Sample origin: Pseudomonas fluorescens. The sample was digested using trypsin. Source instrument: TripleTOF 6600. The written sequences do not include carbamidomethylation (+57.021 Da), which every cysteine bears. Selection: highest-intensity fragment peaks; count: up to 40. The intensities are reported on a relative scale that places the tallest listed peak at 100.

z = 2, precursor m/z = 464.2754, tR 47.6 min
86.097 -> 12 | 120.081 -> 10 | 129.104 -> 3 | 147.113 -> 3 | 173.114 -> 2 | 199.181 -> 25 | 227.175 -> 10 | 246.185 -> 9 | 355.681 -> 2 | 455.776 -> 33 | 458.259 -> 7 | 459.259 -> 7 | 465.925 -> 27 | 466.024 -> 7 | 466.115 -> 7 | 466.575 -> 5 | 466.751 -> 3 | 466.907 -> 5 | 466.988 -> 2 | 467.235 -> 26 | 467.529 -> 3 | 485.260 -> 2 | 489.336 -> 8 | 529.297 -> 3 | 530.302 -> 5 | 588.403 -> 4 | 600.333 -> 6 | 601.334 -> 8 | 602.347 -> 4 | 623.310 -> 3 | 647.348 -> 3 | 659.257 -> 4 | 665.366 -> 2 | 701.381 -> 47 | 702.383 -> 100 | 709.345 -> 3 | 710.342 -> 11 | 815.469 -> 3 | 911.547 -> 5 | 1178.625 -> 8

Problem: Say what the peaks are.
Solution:
147.11: y(1)
458.26: y(4)
529.30: y(5)
600.33: y(6)
701.38: y(7)
227.18: b(2)
199.18: a(2)
86.10: L/I immonium

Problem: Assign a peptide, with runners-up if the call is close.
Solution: LLTAAPDVK, 90%